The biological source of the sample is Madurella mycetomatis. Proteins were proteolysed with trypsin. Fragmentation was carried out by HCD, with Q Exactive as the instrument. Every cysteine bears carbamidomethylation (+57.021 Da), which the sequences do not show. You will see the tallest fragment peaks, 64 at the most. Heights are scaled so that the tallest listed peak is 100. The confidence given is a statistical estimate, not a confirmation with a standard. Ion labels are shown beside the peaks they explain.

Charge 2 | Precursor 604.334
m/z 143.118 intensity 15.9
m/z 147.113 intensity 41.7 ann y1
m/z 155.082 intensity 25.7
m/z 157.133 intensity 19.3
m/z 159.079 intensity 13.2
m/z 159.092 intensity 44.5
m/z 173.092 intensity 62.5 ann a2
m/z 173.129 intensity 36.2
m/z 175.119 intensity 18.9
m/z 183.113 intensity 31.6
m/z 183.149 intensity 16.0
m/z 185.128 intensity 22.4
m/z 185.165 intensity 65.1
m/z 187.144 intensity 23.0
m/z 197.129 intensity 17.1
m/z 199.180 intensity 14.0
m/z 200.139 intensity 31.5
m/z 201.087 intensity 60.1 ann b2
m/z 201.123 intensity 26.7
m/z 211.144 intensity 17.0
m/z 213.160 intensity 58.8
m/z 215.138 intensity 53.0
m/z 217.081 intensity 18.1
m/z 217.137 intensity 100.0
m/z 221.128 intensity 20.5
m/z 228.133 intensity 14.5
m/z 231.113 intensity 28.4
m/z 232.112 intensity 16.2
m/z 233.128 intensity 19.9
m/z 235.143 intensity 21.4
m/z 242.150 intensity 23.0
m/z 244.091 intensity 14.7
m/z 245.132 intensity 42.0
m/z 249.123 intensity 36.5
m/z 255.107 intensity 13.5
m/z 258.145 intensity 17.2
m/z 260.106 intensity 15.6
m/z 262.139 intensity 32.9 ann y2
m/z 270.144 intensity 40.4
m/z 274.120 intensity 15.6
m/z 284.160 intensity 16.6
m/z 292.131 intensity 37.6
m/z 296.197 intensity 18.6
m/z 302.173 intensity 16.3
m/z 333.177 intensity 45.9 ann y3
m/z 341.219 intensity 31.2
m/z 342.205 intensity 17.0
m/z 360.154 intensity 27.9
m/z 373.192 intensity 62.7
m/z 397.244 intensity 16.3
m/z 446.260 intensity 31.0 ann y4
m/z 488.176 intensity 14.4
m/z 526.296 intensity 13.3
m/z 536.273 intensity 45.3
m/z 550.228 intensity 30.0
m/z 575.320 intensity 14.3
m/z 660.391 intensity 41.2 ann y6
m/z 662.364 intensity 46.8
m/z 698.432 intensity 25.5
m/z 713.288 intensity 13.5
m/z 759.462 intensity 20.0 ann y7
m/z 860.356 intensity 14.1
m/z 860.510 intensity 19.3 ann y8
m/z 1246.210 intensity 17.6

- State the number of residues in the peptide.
  Length: 11 residues.

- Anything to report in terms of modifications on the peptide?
  None.

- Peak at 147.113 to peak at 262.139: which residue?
  The separation is 115.026, consistent with aspartate (D) at residue mass 115.027.

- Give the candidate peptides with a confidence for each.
  AEFTVTLIADK (confidence 99%)

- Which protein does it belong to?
  Aminopeptidase (MMYC01_204192, A0A175W353), residues 167 to 177.

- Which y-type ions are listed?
  y1, y2, y3, y4, y6, y7 and y8.